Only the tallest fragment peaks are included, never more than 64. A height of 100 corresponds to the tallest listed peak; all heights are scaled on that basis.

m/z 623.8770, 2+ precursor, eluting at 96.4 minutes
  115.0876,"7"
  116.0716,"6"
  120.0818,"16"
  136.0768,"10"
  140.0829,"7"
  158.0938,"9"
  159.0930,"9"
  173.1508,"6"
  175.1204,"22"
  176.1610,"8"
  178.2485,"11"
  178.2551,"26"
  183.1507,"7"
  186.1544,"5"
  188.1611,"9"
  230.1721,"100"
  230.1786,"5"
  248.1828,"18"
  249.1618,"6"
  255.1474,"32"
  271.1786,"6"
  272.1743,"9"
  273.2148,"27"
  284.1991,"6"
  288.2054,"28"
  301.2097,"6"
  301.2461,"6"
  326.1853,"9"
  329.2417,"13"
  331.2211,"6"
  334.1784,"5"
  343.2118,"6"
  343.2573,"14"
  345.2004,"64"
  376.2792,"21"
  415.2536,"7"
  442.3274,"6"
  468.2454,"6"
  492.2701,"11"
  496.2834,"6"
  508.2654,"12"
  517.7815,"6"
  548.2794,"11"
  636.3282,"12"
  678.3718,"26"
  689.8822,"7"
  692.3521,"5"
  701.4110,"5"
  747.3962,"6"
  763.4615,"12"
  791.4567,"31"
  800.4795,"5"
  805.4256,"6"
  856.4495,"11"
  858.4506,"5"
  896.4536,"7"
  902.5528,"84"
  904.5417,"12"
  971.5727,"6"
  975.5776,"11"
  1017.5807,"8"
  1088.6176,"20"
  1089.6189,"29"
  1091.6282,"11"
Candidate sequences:
1. (tmt)-N(deam)YIGLLAPR, probability 99%
Explained intensity: 50%
Protein: Haloacid dehalogenase domain protein hydrolase (Dhaf_3082, B8G044)
Position in protein: 24-32
Organism: Desulfitobacterium hafniense
Measured neutral mass: 1245.739 Da
Matched peaks:
| m/z | ion |
|---|---|
| 175.1204 | y1 +R |
| 272.1743 | y2 +P |
| 343.2118 | y3 +A |
| 902.5528 | y8 |
| 345.2004 | b1 +(tmt)-N(deam) |
| 508.2654 | b2 +Y |
| 678.3718 | b4 +IG |
| 791.4567 | b5 +L |
| 904.5417 | b6 +L |
| 975.5776 | b7 +A |
| 158.0938 | y1-NH3 |
| 255.1474 | y2-NH3 |
| 326.1853 | y3-NH3 |
| 763.4615 | a5 |
| 284.1991 | int. IGL |
| 334.1784 | int. YIG |
| 136.0768 | Y immonium |
| 230.1721 | tag ion |

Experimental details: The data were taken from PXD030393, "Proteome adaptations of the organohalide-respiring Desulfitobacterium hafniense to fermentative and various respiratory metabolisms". The sample material stems from Desulfitobacterium hafniense DCB-2. Recorded for this sample: strain: DCB-2; material: cells; extract: OFF-Gel peptide fraction; fraction: 07. The enzyme used for digestion was trypsin. Mass spectrometer Orbitrap Fusion Lumos, fragmentation HCD.